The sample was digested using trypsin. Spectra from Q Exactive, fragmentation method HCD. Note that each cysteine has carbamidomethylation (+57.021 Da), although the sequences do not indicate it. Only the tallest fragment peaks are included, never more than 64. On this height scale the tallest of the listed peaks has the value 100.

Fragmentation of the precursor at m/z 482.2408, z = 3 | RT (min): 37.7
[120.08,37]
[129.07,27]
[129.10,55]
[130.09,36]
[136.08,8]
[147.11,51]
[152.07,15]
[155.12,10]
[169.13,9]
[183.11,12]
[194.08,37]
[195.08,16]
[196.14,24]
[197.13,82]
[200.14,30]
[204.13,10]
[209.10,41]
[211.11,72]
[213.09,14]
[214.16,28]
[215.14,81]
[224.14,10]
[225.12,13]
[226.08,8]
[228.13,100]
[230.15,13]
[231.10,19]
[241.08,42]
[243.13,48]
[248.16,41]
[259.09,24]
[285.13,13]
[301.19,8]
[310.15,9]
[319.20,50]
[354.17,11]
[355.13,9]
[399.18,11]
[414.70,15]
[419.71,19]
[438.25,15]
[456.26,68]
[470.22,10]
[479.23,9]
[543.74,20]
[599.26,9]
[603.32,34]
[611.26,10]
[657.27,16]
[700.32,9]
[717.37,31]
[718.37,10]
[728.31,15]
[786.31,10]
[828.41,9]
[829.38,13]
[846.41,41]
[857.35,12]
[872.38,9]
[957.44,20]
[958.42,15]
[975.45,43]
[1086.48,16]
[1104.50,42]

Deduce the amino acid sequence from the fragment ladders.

Taking the precursor at m/z 482.2408 with its charge of 3+, we get a neutral mass of 1443.701 Da.

y ions, from the C-terminus, starting at water plus a proton (19.018):
y1 147.11: +128.09 = K
y2 248.16: +101.05 = T
y3 319.20: +71.04 = A
y4 456.26: +137.06 = H
y5 603.32: +147.06 = F
y6 717.37: +114.05 = N
y7 846.41: +129.04 = E
y8 975.45: +129.04 = E
y9 1104.50: +129.05 = E
Delta mass, final y ion to intact peptide (MH+): 340.21 = a stretch of undetermined residues

Result: [340.21 Da]EEENFHATK, incomplete where a mass is shown.

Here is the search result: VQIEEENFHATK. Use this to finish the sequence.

Gap 340.21 -> VQI (340.211)
Whole peptide: calculated 1443.699 Da, measured 1443.701.

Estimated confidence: 0.99
Peak annotations:
ion	m/z
Imm-F	120.08
y1-H2O	129.10
y1-NH3	130.09
y1	147.11
a2	200.14
internal-HA	209.10
b2-NH3	211.11
internal-IE-CO	215.14
internal-IE-H2O	225.12
b2	228.13
y2-H2O	230.15
internal-EE-CO	231.10
internal-EE-H2O	241.08
internal-IE	243.13
y2	248.16
internal-EE	259.09
internal-FH	285.13
y3-H2O	301.19
internal-HAT	310.15
y3	319.20
internal-NFH	399.18
y7-H2O²⁺	414.70
y4-H2O	438.25
y4	456.26
internal-NFHA	470.22
y8-H2O²⁺	479.23
y9-H2O²⁺	543.74
y5	603.32
y6	717.37
y7-NH3	829.38
y7	846.41
y8-H2O	957.44
y8-NH3	958.42
y8	975.45
y9-H2O	1086.48
y9	1104.50